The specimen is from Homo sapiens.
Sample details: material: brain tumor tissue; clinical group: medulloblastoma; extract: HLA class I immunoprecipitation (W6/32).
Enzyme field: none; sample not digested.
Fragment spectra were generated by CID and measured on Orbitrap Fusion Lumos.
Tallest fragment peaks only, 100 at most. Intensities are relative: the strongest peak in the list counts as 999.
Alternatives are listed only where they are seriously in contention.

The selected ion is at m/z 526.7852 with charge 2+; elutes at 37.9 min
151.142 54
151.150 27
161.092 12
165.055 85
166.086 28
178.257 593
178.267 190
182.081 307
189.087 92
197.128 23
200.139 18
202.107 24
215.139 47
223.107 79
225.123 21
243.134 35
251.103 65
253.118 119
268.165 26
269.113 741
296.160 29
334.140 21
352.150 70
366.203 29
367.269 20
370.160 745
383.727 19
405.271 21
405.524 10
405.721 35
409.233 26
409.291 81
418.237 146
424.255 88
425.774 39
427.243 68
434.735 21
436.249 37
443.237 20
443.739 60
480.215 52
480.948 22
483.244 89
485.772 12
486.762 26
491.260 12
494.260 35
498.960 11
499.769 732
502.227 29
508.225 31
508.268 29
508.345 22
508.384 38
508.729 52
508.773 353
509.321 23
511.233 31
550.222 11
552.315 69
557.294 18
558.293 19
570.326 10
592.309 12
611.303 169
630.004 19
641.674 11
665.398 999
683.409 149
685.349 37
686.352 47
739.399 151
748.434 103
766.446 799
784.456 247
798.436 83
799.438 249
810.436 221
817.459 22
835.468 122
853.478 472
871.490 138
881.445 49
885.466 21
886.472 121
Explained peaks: 665.398 = b6-H2O; 766.446 = b7-H2O; 370.160 = y3; 269.113 = y2; 853.478 = b8-H2O; 182.081 = y1; 784.456 = b7; 810.436 = y7; 611.303 = y5; 739.399 = y6; 683.409 = b6; 871.490 = b8; 189.087 = TS internal; 483.244 = y4; 424.255 = b4-H2O; 352.150 = y3-H2O; 552.315 = b5-H2O; 427.243 = b8-H2O 2+; 251.103 = y2-H2O; 215.139 = a2; 436.249 = b8 2+; 243.134 = b2; 405.721 = y7 2+; 296.160 = b3-H2O; 225.123 = b2-H2O; 383.727 = b7-H2O 2+; 200.139 = AK internal; 161.092 = TS-CO internal; 570.326 = b5
Top hit: ELAKQITSY, probability 99%
PTMs: none; Elemental formula: C47H77N11O16; Calculated monoisotopic mass: 1051.5550 Da; Mass error: +0.8 ppm; Share of listed intensity explained: 59%; Bond coverage: 7 of 8; Protein: T-complex protein 1 subunit theta (CCT8, P50990); Protein's organism: Homo sapiens